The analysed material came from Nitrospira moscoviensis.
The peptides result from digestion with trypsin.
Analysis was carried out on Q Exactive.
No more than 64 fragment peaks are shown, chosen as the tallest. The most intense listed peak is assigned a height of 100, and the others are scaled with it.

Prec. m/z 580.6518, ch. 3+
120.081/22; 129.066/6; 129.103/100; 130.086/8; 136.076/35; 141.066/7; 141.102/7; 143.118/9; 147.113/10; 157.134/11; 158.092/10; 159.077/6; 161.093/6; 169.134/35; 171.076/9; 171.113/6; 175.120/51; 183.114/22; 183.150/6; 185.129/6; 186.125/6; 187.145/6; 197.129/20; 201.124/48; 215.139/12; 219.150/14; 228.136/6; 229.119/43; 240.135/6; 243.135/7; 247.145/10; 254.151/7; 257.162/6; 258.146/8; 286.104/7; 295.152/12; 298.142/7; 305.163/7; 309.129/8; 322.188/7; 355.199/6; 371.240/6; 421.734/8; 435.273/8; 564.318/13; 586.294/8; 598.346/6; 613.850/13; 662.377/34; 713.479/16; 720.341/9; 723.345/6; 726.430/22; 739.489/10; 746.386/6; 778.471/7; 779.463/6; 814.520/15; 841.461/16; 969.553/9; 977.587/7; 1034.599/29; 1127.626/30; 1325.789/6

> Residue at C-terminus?
Arginine [R].

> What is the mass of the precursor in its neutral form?
First m/z − 1.00728, then × 3: 1738.934 Da.

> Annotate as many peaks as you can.
175.120 [y1], 201.124 [a2], 229.119 [b2], 169.134 [PV-CO internal], 136.076 [immonium Y], 662.377 [y11++], 1127.626 [y9], 726.430 [y5], 120.081 [immonium F], 197.129 [PV internal], 841.461 [y6], 613.850 [y10++], 564.318 [y9++], 158.092 [y1-NH3], 969.553 [y7], 435.273 [y3], 258.146 [VGT internal], 298.142 [b3-H2O], 322.188 [y2], 305.163 [y2-NH3], 141.066 [GT-H2O internal], 254.151 [PVG internal], 159.077 [GT internal], 240.135 [VGT-H2O internal], 355.199 [TPVG internal]

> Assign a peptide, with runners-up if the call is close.
IDSTPVGTKDKYIFR
Reliability: very high, 99%

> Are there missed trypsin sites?
The peptide has 2, after K9 and K11.